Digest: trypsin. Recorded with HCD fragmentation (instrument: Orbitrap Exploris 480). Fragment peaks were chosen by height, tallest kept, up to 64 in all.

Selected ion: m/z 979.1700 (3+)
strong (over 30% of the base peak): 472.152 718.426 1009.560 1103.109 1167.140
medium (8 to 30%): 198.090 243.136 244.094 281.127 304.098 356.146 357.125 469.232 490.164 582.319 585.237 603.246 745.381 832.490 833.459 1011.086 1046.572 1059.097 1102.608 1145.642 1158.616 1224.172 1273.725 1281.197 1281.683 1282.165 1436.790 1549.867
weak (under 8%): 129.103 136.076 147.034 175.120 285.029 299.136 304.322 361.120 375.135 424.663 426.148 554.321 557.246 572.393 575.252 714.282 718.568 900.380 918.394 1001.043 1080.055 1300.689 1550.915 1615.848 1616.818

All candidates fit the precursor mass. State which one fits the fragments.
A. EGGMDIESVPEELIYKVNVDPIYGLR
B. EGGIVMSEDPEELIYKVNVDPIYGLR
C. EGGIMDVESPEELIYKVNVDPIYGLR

Answer: A
Matches among the b and y ions: 18 for A, 11 for B and 13 for C.

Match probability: 99%
Peak identities: 136.076 (imm Y) | 175.120 (y1+) | 243.136 (int. IE) | 244.094 (b3+) | 304.098 (int. GMD) | 356.146 (int. PEE) | 357.125 (b4-H2O+) | 361.120 (int. GGMD) | 375.135 (b4+) | 469.232 (int. PEEL) | 472.152 (b5-H2O+) | 490.164 (b5+) | 575.252 (a6+) | 582.319 (int. PEELI) | 585.237 (b6-H2O+) | 603.246 (b6+) | 714.282 (b7-H2O+) | 718.426 (y6+) | 745.381 (int. PEELIY) | 833.459 (y7+) | 900.380 (b9-H2O+) | 918.394 (b9+) | 1001.043 (y17-NH3++) | 1009.560 (y17++) | 1046.572 (y9+) | 1059.097 (y18++) | 1102.608 (y19++) | 1103.109 (y19++ iso1) | 1145.642 (y10+) | 1158.616 (y20-NH3++) | 1167.140 (y20++) | 1273.725 (y11+) | 1281.197 (y22++) | 1436.790 (y12+) | 1549.867 (y13+)